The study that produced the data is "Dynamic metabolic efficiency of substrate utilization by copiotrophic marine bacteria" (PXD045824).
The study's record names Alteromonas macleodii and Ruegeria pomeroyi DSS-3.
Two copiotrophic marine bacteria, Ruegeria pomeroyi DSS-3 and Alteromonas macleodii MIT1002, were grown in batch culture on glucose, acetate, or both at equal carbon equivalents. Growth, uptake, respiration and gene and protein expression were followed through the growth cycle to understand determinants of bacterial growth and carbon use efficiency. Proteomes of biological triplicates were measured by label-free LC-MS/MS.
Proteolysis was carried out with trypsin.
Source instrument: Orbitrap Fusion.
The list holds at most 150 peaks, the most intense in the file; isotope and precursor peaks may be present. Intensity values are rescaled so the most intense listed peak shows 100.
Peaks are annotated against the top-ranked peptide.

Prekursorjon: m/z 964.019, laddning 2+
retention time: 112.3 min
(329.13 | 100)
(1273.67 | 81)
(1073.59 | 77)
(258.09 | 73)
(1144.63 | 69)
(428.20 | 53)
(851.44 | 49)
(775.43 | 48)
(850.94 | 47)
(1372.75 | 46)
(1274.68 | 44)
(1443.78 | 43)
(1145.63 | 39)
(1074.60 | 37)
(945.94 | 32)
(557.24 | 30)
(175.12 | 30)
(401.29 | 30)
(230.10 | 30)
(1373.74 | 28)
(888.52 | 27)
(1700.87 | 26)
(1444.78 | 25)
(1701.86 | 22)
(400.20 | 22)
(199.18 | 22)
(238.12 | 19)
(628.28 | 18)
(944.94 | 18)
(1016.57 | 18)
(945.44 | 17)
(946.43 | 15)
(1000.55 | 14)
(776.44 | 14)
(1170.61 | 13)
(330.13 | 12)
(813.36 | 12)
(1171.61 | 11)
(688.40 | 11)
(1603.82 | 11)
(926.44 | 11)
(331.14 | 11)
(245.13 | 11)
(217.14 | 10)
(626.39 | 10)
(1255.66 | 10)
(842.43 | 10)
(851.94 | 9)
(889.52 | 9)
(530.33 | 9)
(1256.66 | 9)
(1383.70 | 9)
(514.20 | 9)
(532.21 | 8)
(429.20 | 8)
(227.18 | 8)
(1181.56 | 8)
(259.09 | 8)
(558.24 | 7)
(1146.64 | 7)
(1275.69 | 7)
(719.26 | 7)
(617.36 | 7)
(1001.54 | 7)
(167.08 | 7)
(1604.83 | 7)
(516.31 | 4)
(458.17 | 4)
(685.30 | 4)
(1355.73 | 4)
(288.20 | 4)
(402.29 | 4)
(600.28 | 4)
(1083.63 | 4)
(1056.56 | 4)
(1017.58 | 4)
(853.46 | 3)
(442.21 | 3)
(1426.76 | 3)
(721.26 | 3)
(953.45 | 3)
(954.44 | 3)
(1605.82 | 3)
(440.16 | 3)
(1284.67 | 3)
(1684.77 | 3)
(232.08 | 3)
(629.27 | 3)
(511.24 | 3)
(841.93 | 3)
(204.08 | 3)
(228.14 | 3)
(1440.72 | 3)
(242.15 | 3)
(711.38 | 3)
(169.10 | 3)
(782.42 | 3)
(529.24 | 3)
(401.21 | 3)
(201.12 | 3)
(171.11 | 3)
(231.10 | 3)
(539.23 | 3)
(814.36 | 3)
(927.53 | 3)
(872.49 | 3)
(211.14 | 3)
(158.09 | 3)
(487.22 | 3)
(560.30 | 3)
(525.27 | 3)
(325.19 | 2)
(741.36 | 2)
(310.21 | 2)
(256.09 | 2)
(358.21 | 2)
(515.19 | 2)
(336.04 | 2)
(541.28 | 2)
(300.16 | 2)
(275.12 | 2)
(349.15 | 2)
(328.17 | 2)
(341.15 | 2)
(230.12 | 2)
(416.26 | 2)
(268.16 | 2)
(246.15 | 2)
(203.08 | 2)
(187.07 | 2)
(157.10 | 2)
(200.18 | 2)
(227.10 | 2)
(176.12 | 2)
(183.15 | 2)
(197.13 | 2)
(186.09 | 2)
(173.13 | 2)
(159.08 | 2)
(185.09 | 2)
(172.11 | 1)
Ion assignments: y1 at 175.12, y2 at 288.20, y3 at 401.29, y4 at 516.31, y5 at 617.36, y6 at 688.40, y7 at 775.43, y8 at 888.52, y9 at 1016.57, y10 at 1073.59, y11 at 1144.63, y12 at 1273.67, y13 at 1372.75, y14 at 1443.78, y15 at 1603.82, y16 at 1700.87, y16++ at 850.94, b2 at 227.18, y1-NH3 at 158.09, y10-NH3 at 1056.56, y12-H2O at 1255.66, y14-NH3 at 1426.76, y16-H2O++ at 841.93, y16-NH3++ at 842.43, a2 at 199.18, SA internal at 159.08, AV internal at 171.11, IS-CO internal at 173.13, IP-CO internal at 183.15, GQ internal at 186.09, IS internal at 201.12, C(cam)A-CO internal at 204.08, IP internal at 211.14, PC(cam)-CO internal at 230.10, C(cam)A internal at 232.08, QI internal at 242.15, PC(cam) internal at 258.09, AVE internal at 300.16, PC(cam)A internal at 329.13, C(cam)AV internal at 331.14, ATDL internal at 401.21, PC(cam)AV internal at 428.20, IPC(cam)A internal at 442.21, PC(cam)AVE internal at 557.24, PC(cam)AVEA internal at 628.28, y1 isotope at 176.12, a2 isotope at 200.18, PC(cam)-CO internal isotope at 231.10, PC(cam) internal isotope at 259.09, PC(cam)A internal isotope at 330.13, y3 isotope at 402.29, PC(cam)AV internal isotope at 429.20, PC(cam)AVE internal isotope at 558.24, y7 isotope at 776.44, y16++ isotope at 851.44, y16++ 2nd isotope at 851.94, y8 isotope at 889.52, y10 isotope at 1074.60, y11 isotope at 1145.63, y11 2nd isotope at 1146.64, y12-H2O isotope at 1256.66, y12 isotope at 1274.68, y12 2nd isotope at 1275.69, y13 isotope at 1373.74, y14 isotope at 1444.78, y15 isotope at 1604.83, y15 2nd isotope at 1605.82, y16 isotope at 1701.86
Candidate peptides:
1. LIPC(cam)AVEAGQISATDLLR - 99%
Mods: carbamidomethylation on C4
Calculated monoisotopic mass: 1926.0244 Da
Backbone bonds with an ion: 16 of 17
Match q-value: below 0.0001
Source protein: Riboflavin biosynthesis protein RibD (ribD, Q5LSL3)
Location: 266-283
Protein's organism: Ruegeria pomeroyi
Precursor neutral mass: 1926.023 Da
Residues the ladder does not order: none